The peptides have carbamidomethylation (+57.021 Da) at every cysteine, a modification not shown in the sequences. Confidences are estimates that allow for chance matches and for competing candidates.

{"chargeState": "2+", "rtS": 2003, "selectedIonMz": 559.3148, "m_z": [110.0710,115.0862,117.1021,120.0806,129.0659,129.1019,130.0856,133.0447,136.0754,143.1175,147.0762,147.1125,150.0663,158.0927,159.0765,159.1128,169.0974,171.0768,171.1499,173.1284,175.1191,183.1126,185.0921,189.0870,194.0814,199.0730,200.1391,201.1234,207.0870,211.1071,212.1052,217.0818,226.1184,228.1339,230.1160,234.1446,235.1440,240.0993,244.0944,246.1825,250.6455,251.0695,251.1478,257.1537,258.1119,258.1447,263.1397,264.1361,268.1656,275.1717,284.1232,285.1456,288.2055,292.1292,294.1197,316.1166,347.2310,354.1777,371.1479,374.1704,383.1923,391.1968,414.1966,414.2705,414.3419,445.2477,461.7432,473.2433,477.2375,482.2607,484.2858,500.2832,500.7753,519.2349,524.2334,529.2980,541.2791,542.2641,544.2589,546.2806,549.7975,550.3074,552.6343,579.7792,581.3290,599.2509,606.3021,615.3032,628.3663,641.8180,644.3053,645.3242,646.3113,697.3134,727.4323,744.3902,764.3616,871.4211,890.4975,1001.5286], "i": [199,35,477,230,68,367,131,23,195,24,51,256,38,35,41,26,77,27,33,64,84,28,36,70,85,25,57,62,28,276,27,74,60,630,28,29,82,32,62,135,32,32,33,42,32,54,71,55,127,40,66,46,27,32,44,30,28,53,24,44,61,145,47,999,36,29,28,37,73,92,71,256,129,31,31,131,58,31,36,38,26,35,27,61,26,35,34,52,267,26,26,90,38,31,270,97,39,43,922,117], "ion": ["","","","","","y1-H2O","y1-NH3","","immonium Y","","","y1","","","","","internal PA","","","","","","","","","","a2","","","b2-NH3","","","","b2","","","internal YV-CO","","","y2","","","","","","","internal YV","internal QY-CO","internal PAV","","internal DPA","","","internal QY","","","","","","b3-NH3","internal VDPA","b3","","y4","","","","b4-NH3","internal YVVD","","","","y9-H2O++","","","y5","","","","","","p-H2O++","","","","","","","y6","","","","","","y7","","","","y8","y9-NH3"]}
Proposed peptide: VQYVVDPAVK
ID confidence: confident, 99%
Molecular formula: C52H84N12O15 | Calculated monoisotopic mass: 1116.6179 Da | Error: -2.6 ppm | Cleavages seen: 7 of 9 | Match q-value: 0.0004 | Precursor neutral mass: 1116.615 Da

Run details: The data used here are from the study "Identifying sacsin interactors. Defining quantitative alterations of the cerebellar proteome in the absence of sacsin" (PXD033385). Species listed for the study: Homo sapiens and Mus musculus. Sample conditions: strain: C57BL/6; material: cerebellum; genotype: wild type; extract: whole tissue lysate (8 M urea); method: Orbitrap Exploris 480. The proteins were cleaved with trypsin. How were the ions fragmented? By HCD.